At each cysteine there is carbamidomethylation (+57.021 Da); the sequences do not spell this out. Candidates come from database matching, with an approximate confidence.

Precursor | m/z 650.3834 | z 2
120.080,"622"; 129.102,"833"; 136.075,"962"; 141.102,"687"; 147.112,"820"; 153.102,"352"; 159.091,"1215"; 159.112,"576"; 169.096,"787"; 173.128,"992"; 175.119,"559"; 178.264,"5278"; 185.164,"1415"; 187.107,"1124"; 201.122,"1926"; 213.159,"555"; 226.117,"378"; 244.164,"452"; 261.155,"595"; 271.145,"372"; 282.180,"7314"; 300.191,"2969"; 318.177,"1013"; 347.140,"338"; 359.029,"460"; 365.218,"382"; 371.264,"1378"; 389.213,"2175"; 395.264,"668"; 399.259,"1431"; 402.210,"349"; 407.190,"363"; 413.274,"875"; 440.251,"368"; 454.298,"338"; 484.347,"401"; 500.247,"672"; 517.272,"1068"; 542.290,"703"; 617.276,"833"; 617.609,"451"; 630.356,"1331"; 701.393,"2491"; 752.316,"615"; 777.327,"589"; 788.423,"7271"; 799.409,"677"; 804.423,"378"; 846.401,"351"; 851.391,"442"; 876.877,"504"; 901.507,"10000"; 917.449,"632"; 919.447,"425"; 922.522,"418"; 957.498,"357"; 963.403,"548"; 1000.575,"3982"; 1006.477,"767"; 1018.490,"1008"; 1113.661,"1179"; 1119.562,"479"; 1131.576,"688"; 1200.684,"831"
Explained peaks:
m/z 147.112: y1+
m/z 261.155: y2+
m/z 318.177: y3+
m/z 389.213: y4+
m/z 517.272: y5+
m/z 630.356: y6+
m/z 701.393: y7+
m/z 788.423: y8+
m/z 901.507: y9+
m/z 1000.575: y10+
m/z 1113.661: y11+
m/z 1200.684: y12+
m/z 187.107: b2+
m/z 300.191: b3+
m/z 399.259: b4+
m/z 129.102: y1-H2O+
m/z 500.247: y5-NH3+
m/z 169.096: b2-H2O+
m/z 282.180: b3-H2O+
m/z 159.112: a2+
m/z 371.264: a4+
m/z 173.128: int SL-CO
m/z 185.164: int LV-CO
m/z 201.122: int SL
m/z 213.159: int LV
m/z 413.274: int SLVL
Hits:
* VSLVLSALQAGNK [0.99]
Mods: none | Molecular formula: C57H102N16O18 | Monoisotopic mass: 1298.7558 Da | Explained intensity: 69% | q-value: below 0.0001

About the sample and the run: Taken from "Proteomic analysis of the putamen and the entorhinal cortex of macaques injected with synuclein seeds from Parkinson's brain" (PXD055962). Sample conditions: organism: Papio (baboon). Cleaved with trypsin. Fragmentation was carried out by HCD, with Orbitrap Fusion Lumos as the instrument.